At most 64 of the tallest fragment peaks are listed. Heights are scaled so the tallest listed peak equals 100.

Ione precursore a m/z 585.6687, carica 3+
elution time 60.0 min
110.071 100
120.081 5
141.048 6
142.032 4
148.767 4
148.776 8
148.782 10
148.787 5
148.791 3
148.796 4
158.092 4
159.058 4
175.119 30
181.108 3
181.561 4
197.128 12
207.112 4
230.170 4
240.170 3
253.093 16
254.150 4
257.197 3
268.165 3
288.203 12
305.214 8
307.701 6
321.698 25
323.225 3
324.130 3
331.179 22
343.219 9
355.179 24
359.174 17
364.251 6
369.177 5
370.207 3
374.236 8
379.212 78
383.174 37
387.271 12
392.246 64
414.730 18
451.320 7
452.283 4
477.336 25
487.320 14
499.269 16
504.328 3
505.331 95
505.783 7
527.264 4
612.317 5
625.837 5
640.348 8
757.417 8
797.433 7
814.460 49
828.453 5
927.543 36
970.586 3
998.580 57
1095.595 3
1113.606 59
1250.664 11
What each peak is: {"y(1)": 451.320, "y(4)": 814.460, "y(5)": 927.543, "y(6)": 1113.606, "y(7)": 1250.664, "y(7)^2": 625.837, "b(2)": 505.331, "b(3)^2": 321.698, "b(4)": 828.453, "b(4)^2": 414.730, "y(4)-17": 797.433, "b(2)-18": 487.320, "a(2)": 477.336, "imm(H)": 110.071, "tag ion": 305.214}
Sequence: (tmtpro)-LSHWLM(ox)LCK(tmtpro)
Est. probability: 0.55
Lower-ranked matches: (tmtpro)-SLHWLM(ox)LCK(tmtpro) (prob. 0.25); something else (prob. 0.20)
Observed mass: 1753.984 Da

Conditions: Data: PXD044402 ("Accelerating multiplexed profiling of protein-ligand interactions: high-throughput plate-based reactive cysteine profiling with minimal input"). This one is from Homo sapiens. Conditions of this sample: strain: HEK293T; material: cell lysate; extract: DBIA-labelled cysteine peptides, streptavidin enrichment. Proteins were digested with trypsin. Instrument: Orbitrap Eclipse; fragmentation: HCD.